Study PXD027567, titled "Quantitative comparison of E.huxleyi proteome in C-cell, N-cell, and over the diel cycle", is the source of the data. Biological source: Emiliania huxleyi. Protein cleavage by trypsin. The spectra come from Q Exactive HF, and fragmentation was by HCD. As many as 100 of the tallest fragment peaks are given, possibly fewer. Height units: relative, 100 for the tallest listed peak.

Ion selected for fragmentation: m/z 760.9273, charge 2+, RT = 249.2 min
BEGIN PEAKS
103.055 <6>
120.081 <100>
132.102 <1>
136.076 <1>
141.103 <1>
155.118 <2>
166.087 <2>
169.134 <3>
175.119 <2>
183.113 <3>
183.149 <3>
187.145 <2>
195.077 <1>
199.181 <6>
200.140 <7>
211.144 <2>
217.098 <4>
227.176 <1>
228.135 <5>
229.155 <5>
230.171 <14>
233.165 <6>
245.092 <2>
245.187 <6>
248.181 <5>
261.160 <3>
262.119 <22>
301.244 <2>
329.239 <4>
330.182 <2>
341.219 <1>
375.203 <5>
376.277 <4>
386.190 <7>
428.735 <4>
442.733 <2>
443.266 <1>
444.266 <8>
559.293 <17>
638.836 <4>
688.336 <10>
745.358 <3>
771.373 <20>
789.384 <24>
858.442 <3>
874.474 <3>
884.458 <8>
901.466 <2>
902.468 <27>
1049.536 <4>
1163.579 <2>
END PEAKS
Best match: [TMT6plex]-VDDETLFNLIL (99%)
Calculated mass: 1519.8337 Da
Error: +4.2 ppm
Protein's organism: Emiliania huxleyi
Order not shown by the fragments: none
Marked peaks:
- imm F, 120.081
- y1, 132.102
- NL-CO internal, 200.140
- y2-H2O, 227.176
- NL internal, 228.135
- whole tag, 230.171
- LF-CO internal, 233.165
- y2, 245.187
- LF internal, 261.160
- FN internal, 262.119
- a1, 301.244
- b1, 329.239
- NLI internal, 341.219
- LFN internal, 375.203
- b2, 444.266
- b3, 559.293
- b4, 688.336
- b5-H2O, 771.373
- b5, 789.384
- a6, 874.474
- b6-H2O, 884.458
- b6, 902.468
- b7, 1049.536
- b8, 1163.579